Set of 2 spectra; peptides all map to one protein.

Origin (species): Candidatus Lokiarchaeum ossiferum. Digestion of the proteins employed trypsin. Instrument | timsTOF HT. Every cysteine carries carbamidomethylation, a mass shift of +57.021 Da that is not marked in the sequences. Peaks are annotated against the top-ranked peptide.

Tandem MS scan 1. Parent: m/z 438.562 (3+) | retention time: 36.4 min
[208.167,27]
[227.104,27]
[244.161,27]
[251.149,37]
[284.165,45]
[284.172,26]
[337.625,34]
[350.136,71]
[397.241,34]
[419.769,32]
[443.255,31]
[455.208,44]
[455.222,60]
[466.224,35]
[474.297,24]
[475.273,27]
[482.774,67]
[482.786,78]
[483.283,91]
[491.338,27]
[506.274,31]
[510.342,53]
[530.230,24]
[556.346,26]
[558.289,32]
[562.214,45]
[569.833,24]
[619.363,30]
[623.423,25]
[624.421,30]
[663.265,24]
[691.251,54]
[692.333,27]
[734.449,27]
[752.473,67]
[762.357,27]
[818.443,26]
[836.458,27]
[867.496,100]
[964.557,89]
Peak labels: 284.172 (y2), 350.136 (b3), 482.774 (y8^2+), 510.342 (y4), 562.214 (b5), 623.423 (y5), 663.265 (a6), 691.251 (b6), 734.449 (y6-H2O), 752.473 (y6), 867.496 (y7), 964.557 (y8)
Top hit: YGEPDELILHK, secure

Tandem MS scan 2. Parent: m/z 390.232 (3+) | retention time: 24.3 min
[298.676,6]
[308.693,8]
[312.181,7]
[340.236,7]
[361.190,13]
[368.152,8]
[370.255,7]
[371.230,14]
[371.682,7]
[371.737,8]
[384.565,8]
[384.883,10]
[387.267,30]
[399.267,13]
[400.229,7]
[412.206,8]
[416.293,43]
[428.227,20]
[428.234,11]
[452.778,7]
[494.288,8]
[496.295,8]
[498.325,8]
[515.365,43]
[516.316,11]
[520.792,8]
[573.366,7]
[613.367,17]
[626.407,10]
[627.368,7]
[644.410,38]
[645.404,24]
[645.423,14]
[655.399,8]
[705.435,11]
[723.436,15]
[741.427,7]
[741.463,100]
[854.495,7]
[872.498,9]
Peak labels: 371.230 (y6^2+), 384.565 (p-NH3^3+), 399.267 (y3-NH3), 416.293 (y3), 428.234 (b4), 515.365 (y4), 520.792 (y9^2+), 626.407 (y5-H2O), 644.410 (y5), 741.463 (y6), 854.495 (y7-H2O), 872.498 (y7)
Top hit: KAPMPEVLRK, secure

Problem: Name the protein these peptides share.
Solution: Transcription initiation factor IIB (NEF87_001884, A0ABY6HT01).

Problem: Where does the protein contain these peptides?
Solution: YGEPDELILHK (27-37), KAPMPEVLRK (244-253).

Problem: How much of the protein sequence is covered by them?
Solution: That is 21 of 454 residues, so 5%.